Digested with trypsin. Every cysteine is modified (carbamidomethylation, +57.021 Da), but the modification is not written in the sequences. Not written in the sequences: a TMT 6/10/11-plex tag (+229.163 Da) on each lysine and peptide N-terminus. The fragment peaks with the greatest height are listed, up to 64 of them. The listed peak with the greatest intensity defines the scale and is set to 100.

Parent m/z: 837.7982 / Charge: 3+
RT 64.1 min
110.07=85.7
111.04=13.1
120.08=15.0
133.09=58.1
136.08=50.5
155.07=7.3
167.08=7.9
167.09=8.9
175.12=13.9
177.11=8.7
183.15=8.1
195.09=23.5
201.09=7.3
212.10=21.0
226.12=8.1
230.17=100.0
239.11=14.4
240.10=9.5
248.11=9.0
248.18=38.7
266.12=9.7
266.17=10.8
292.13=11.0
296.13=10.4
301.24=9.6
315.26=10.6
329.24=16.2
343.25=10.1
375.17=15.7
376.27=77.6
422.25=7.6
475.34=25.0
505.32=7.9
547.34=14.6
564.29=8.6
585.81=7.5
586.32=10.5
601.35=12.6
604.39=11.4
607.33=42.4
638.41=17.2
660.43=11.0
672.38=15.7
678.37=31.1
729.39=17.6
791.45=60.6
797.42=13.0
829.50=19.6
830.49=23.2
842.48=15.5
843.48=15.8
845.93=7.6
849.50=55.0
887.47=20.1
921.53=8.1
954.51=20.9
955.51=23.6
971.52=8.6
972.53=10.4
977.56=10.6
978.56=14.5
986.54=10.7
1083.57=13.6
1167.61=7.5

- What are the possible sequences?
  VYDALYQTITHGAPNYVK, very likely, 90%

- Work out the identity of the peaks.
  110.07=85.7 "imm(H)"
111.04=13.1 "none"
120.08=15.0 "none"
133.09=58.1 "none"
136.08=50.5 "imm(Y)"
155.07=7.3 "none"
167.08=7.9 "none"
167.09=8.9 "none"
175.12=13.9 "none"
177.11=8.7 "none"
183.15=8.1 "none"
195.09=23.5 "none"
201.09=7.3 "none"
212.10=21.0 "none"
226.12=8.1 "internal GAP"
230.17=100.0 "intact tag"
239.11=14.4 "none"
240.10=9.5 "none"
248.11=9.0 "none"
248.18=38.7 "none"
266.12=9.7 "internal HGA"
266.17=10.8 "none"
292.13=11.0 "none"
296.13=10.4 "internal THG"
301.24=9.6 "a(1)"
315.26=10.6 "none"
329.24=16.2 "b(1)"
343.25=10.1 "none"
375.17=15.7 "internal PNY"
376.27=77.6 "y(1)"
422.25=7.6 "none"
475.34=25.0 "y(2)"
505.32=7.9 "none"
547.34=14.6 "none"
564.29=8.6 "none"
585.81=7.5 "none"
586.32=10.5 "none"
601.35=12.6 "none"
604.39=11.4 "none"
607.33=42.4 "b(3)"
638.41=17.2 "y(3)"
660.43=11.0 "none"
672.38=15.7 "none"
678.37=31.1 "b(4)"
729.39=17.6 "none"
791.45=60.6 "b(5)"
797.42=13.0 "none"
829.50=19.6 "none"
830.49=23.2 "none"
842.48=15.5 "none"
843.48=15.8 "none"
845.93=7.6 "none"
849.50=55.0 "y(5)"
887.47=20.1 "none"
921.53=8.1 "none"
954.51=20.9 "b(6)"
955.51=23.6 "b(6) 13C"
971.52=8.6 "none"
972.53=10.4 "none"
977.56=10.6 "y(7)"
978.56=14.5 "none"
986.54=10.7 "none"
1083.57=13.6 "none"
1167.61=7.5 "none"
Looks chimeric with: LEGEALEQAIISQAPQVEK, charge 3, m/z 837.80; its peaks: y(2) 505.32, y(3) 604.39, b(5) 729.39, y(5) 829.50, b(6) 842.48, b(7) 971.52